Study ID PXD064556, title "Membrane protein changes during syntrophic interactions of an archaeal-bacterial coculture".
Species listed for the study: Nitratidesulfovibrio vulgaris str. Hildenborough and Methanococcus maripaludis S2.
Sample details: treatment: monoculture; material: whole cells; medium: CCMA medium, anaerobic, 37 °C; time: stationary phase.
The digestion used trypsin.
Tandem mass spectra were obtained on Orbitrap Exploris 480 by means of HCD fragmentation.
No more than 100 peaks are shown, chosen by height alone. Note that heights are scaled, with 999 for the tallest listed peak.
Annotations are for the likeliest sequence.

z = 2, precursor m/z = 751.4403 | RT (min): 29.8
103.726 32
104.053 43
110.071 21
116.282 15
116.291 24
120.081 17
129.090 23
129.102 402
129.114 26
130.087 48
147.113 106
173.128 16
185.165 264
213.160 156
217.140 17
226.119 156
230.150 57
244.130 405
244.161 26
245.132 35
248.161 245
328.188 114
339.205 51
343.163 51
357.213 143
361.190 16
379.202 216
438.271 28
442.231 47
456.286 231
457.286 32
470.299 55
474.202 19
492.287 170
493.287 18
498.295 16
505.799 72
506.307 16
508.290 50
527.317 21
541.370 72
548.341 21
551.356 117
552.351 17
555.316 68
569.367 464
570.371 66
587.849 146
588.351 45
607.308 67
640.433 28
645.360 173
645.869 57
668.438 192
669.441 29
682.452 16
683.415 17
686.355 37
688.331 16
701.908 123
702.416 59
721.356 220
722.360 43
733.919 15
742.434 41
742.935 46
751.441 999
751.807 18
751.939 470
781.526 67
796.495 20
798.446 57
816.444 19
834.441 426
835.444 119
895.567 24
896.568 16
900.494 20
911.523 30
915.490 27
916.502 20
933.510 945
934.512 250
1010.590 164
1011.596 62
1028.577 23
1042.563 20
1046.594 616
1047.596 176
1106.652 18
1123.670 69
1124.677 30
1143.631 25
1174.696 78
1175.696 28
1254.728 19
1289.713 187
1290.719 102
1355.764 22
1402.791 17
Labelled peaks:
y(1): 147.113
y(2): 248.161
y(3): 379.202
y(4): 492.287
y(5): 607.308
y(6): 721.356
y(7): 834.441
y(8): 933.510
y(9): 1046.594
y(10): 1174.696
y(10)++: 587.849
y(11): 1289.713
y(11)++: 645.360
y(12): 1402.791
y(12)++: 701.908
b(2): 213.160
b(3): 328.188
b(4): 456.286
b(5): 569.367
b(6): 668.438
b(7): 781.526
b(8): 895.567
b(9): 1010.590
b(9)++: 505.799
b(10): 1123.670
b(11): 1254.728
b(12): 1355.764
y(1)-H2O: 129.102
y(1)-NH3: 130.087
y(2)-H2O: 230.150
y(3)-H2O: 361.190
y(8)-H2O: 915.490
y(9)-H2O: 1028.577
b(4)-H2O: 438.271
b(5)-H2O: 551.356
b(10)-NH3: 1106.652
a(2): 185.165
a(5): 541.370
parent-H2O++: 742.434
parent++: 751.441
int(DK): 244.130
int(IM): 245.132
int(IND): 343.163
int(LDK): 357.213
int(VIND): 442.231
int(LDKI): 470.299
int(NDIM): 474.202
imm(M): 104.053
b(4) isotope: 457.286
y(4) isotope: 493.287
b(5) isotope: 570.371
y(10)++ isotope: 588.351
b(6) isotope: 669.441
y(6) isotope: 722.360
parent-H2O++ isotope: 742.935
parent++ isotope: 751.939
y(7) isotope: 835.444
b(8) isotope: 896.568
y(8)-H2O isotope: 916.502
y(8) isotope: 934.512
b(9) isotope: 1011.596
y(9) isotope: 1047.596
b(10) isotope: 1124.677
y(10) isotope: 1175.696
y(11) isotope: 1290.719
Suggested sequence: VLDKIVINDIMTK, probability 99%
Molecular formula: C67H120N16O20S
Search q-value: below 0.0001
Protein's organism: Methanococcus maripaludis